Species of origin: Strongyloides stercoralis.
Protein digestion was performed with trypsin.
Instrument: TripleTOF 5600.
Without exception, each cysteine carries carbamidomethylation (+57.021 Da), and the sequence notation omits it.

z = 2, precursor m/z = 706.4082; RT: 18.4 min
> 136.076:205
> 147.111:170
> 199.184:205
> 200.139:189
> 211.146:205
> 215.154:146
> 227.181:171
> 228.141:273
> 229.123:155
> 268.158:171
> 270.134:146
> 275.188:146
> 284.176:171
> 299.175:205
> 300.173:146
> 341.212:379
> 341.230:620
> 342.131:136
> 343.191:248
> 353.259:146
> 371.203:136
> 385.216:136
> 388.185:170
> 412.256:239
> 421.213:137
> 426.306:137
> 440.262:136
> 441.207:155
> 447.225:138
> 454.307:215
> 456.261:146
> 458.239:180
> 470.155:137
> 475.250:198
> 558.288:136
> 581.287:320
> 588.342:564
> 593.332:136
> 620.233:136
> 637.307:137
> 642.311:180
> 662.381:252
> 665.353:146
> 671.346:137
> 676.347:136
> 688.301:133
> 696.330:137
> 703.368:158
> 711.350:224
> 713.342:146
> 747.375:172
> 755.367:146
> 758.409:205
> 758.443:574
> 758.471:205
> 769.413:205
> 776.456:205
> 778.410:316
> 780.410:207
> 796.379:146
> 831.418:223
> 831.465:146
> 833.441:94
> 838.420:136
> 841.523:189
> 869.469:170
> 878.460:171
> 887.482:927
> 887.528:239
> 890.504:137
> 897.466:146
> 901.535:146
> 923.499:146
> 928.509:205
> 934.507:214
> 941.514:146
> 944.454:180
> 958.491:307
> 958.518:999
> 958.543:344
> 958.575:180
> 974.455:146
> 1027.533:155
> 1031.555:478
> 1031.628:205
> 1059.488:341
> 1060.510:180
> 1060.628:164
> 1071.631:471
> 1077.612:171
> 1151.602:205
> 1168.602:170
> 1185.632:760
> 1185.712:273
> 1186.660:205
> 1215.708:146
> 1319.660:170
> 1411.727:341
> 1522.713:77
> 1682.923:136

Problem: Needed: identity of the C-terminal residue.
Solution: Lysine (K)

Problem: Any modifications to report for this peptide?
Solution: No modification to report.

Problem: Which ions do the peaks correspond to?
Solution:
  147.111 y1 +K
  475.250 y4 +NDV
  588.342 y5 +I
  758.443 y7 +GI
  887.482 y8 +E
  958.518 y9 +A
  1185.632 y11 +NL
  593.332 y11(2+)
  341.212 b3 +LLN
  454.307 b4 +L
  343.191 y3-18
  869.469 y8-18
  1168.602 y11-17
  199.184 a2
  426.306 a4
  412.256 internal-LNLA

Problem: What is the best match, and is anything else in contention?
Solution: LLNLAEGIINDVK, probability 0.99